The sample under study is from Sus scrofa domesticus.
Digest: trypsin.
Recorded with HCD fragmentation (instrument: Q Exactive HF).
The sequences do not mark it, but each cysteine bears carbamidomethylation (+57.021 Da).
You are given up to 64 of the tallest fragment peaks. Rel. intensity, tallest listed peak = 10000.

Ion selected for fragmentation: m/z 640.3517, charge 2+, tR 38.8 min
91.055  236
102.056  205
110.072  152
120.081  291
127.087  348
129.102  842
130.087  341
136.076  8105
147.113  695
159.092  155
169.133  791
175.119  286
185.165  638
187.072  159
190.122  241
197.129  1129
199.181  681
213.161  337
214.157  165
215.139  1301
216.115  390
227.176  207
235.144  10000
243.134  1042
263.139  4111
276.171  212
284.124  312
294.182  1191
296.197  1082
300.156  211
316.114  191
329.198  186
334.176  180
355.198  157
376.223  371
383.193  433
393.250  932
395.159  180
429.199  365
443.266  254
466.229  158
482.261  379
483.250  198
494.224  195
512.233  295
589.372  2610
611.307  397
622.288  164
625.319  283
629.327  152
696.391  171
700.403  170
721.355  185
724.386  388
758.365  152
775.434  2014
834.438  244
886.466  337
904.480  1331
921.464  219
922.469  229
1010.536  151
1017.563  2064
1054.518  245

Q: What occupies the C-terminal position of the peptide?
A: Lysine (K).

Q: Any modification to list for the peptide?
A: No, none.

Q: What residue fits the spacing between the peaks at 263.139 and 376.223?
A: The two peaks differ by 113.084; this matches leucine or isoleucine (L/I), residue mass 113.084.

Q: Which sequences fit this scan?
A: YVLEGEPVVFK [near certain]

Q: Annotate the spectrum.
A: 102.056 is immonium E; 120.081 is immonium F; 129.102 is y1-H2O; 130.087 is y1-NH3; 136.076 is immonium Y; 147.113 is y1; 169.133 is int. PV-CO; 185.165 is int. VL-CO; 187.072 is int. EG; 197.129 is int. PV; 213.161 is int. VL; 215.139 is int. LE-CO; 235.144 is a2; 243.134 is int. LE; 263.139 is b2; 276.171 is y2-H2O; 284.124 is int. GEP; 294.182 is y2; 296.197 is int. PVV; 300.156 is int. LEG; 316.114 is int. EGE; 376.223 is b3; 383.193 is int. GEPV; 393.250 is y3; 429.199 is int. LEGE; 443.266 is int. PVVF; 589.372 is y5; 700.403 is y6-H2O; 775.434 is y7; 886.466 is y8-H2O; 904.480 is y8; 1017.563 is y9
Likely interfering peptide: ILGYIVEMQSK (2+), giving 227.176 is b2; 622.288 is y5; 721.355 is y6; 834.438 is y7; 1054.518 is y9